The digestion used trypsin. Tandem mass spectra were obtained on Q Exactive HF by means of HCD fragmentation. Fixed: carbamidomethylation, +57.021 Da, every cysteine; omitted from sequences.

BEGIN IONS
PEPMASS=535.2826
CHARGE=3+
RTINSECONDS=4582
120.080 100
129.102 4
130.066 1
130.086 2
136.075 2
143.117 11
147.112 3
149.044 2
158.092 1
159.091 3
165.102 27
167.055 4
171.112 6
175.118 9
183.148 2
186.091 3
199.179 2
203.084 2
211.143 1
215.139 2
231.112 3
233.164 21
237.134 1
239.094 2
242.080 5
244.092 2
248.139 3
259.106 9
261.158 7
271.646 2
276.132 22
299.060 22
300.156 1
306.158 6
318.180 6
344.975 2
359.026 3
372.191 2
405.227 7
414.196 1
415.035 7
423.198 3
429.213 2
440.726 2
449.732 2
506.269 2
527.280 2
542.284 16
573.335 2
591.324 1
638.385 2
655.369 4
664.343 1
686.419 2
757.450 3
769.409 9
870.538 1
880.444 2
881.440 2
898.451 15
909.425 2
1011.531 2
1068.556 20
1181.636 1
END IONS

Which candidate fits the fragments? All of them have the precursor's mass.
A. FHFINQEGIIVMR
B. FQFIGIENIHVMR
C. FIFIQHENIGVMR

B
Matched b and y ions by option: 3 for A, 16 for B and 4 for C.

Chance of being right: 99%
Assigned peaks:
120.080 immonium F
143.117 internal IG-CO
158.092 y1-NH3
171.112 internal IG
175.118 y1
233.164 internal FI-CO
237.134 internal HV
244.092 internal EN
248.139 a2
259.106 b2-NH3
261.158 internal FI
271.646 y4^2+
276.132 b2
300.156 internal GIE
306.158 y2
318.180 internal FIG
405.227 y3
414.196 internal GIEN
423.198 b3
440.726 y7-H2O^2+
449.732 y7^2+
506.269 y8^2+
542.284 y4
591.324 y10^2+
655.369 y5
769.409 y6
880.444 y7-H2O
898.451 y7
1011.531 y8
1068.556 y9
1181.636 y10